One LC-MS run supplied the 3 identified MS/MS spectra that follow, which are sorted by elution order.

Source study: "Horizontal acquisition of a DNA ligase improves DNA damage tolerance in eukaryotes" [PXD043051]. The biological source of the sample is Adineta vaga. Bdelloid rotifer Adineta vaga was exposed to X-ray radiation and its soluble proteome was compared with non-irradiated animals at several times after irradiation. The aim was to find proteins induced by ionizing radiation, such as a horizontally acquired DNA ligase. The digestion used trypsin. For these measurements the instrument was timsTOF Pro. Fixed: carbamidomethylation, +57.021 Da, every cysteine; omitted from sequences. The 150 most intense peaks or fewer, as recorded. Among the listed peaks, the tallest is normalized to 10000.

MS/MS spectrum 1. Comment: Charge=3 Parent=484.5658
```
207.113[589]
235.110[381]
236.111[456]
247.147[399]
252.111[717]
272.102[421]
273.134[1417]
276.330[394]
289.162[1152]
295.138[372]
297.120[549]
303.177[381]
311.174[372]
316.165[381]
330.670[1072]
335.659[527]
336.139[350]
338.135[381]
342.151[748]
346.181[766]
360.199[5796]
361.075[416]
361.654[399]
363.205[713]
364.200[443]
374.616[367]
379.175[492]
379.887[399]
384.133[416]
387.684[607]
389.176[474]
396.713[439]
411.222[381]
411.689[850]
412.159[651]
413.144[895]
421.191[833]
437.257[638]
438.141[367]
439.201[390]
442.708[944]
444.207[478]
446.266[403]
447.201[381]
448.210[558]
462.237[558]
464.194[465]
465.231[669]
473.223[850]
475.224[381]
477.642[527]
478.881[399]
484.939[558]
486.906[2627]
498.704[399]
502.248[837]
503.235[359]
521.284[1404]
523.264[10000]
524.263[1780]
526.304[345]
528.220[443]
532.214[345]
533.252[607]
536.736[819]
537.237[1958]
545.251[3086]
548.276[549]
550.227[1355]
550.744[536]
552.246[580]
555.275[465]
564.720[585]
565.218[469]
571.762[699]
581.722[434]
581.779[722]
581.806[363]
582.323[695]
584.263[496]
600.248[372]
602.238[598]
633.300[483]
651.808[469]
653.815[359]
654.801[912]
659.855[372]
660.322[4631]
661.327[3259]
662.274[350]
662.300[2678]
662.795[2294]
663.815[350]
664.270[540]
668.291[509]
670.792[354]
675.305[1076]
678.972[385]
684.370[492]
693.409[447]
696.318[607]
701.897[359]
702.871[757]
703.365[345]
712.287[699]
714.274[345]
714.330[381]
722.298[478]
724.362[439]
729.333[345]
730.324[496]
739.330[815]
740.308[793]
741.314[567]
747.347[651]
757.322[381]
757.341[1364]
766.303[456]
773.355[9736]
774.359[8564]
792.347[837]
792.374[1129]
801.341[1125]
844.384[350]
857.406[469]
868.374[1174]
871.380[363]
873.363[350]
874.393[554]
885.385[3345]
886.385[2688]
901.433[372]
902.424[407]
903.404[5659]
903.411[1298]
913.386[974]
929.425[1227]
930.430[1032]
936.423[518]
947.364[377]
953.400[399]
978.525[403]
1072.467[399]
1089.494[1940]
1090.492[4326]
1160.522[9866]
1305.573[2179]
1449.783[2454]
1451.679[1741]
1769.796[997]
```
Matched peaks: y3 (289.162), y4 (360.199), y5 (523.264), y6 (660.322), y6++ (330.670), y7++ (387.684), y8 (903.404), y9 (1089.494), y9++ (545.251), y10 (1160.522), y11++ (662.300), b3 (363.205), b6 (792.374), b7 (929.425), y7-NH3 (757.341), y7-NH3++ (379.175), y8-H2O (885.385), y9-NH3 (1072.467), y9-NH3++ (536.736), y10-H2O++ (571.762), y11-H2O (1305.573), b3-NH3 (346.181), a7 (901.433), precursor (1451.679), int(YA-CO) (207.113), int(YA) (235.110), int(NH) (252.111), int(YAW) (421.191), y5 isotope (524.263), y6 isotope (661.327), y8-H2O isotope (886.385), b7 isotope (930.430)
Top hit: KYAWENHYAGGR
Estimated confidence: 0.99
Formula: C66H90N20O18
Error: +0.9 ppm
Share of listed intensity explained: 44%

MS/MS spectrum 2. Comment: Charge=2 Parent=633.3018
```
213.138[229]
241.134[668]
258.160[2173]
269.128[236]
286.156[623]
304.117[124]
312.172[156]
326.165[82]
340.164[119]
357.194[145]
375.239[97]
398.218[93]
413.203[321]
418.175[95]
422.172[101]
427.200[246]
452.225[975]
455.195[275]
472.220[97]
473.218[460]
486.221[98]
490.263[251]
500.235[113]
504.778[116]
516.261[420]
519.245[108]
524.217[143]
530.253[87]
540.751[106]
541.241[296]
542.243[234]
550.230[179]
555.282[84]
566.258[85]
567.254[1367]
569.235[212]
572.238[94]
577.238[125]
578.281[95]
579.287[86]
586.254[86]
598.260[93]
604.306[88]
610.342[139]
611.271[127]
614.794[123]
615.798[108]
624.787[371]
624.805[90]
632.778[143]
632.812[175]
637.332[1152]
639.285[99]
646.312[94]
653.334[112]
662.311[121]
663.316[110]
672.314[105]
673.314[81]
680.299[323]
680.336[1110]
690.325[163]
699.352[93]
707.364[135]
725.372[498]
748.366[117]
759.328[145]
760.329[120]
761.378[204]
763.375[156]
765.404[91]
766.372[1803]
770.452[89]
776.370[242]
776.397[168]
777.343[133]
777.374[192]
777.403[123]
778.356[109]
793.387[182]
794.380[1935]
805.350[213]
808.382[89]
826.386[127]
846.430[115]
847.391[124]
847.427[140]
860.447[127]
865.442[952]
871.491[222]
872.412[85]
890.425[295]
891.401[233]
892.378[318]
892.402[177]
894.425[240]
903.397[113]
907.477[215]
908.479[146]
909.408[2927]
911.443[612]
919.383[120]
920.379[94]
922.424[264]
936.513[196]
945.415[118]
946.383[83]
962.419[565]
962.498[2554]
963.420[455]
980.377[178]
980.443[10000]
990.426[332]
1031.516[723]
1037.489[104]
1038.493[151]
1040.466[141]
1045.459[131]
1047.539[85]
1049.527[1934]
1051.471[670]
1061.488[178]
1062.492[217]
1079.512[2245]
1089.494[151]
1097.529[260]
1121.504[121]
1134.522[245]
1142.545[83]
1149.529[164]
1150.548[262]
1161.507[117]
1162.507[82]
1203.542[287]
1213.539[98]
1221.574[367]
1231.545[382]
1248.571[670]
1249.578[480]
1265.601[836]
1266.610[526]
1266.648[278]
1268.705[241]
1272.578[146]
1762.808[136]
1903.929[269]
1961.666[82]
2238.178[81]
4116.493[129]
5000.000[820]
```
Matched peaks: y3 (375.239), y4 (490.263), y5 (637.332), y6 (766.372), y7 (865.442), y8 (962.498), y9 (1049.527), b3 (304.117), b5 (500.235), y6-H2O (748.366), y7-H2O (847.427), y9-H2O (1031.516), y9-H2O++ (516.261), b6-H2O (611.271), precursor-NH3++ (624.787), precursor (1265.601), int(ESPV) (413.203), precursor isotope (1266.610)
Top hit: SESPVEFDSIR
Estimated confidence: 0.99
Formula: C54H84N14O21
Error: -3.6 ppm
Share of listed intensity explained: 21%
Source protein: Methylosome subunit pICln (EDS130_LOCUS13640, A0A814F8A0)

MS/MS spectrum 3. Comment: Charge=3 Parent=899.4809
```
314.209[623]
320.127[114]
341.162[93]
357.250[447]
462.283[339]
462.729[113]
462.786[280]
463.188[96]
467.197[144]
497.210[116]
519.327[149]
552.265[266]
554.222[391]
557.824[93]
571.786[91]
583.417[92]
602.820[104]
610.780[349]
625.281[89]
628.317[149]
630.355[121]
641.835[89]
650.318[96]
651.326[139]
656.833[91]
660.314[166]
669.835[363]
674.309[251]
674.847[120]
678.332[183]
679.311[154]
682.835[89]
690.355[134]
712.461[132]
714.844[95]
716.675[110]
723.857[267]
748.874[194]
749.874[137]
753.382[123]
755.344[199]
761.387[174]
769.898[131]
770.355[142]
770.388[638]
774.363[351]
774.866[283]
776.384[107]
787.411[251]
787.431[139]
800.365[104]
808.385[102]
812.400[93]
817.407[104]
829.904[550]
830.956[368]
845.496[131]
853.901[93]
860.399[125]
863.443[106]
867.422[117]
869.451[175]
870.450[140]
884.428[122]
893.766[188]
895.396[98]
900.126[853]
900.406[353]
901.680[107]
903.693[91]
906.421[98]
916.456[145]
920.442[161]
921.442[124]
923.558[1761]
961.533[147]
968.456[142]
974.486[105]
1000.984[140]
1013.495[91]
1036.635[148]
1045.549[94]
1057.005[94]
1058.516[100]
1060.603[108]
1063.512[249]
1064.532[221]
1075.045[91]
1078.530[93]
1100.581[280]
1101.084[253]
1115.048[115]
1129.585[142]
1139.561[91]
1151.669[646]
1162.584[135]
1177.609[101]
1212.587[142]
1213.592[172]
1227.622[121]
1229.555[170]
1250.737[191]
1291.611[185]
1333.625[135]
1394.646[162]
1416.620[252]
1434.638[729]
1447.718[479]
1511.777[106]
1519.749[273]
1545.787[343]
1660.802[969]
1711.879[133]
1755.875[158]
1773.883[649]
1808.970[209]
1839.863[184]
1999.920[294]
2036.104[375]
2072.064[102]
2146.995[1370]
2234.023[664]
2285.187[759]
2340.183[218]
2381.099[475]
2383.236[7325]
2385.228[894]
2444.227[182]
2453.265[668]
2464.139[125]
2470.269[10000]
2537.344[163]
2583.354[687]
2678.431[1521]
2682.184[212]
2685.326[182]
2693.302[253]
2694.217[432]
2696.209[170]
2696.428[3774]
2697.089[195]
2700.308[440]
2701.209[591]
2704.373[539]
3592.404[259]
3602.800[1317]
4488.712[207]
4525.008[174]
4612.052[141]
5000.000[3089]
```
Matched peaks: y3 (357.250), y5 (583.417), y6 (712.461), y8 (923.558), y8++ (462.283), y9 (1036.635), y10 (1151.669), y11 (1250.737), y14++ (830.956), y17 (2036.104), y20 (2383.236), y21 (2470.269), y22 (2583.354), b3 (314.209), b7 (776.384), b11 (1333.625), b12++ (723.857), b13 (1545.787), b14 (1660.802), b15 (1773.883), b20 (2340.183), y21-NH3 (2453.265), b15-H2O (1755.875), precursor (2696.428), y8++ isotope (462.786)
Top hit: ILSPSYDIFHCLVDIPNEILPLK
Estimated confidence: 0.99
Formula: C126H198N28O35S
Error: -3.2 ppm
Share of listed intensity explained: 49%
Source protein: High-affinity choline transporter 1 (IZO911_LOCUS22525, A0A818QS32)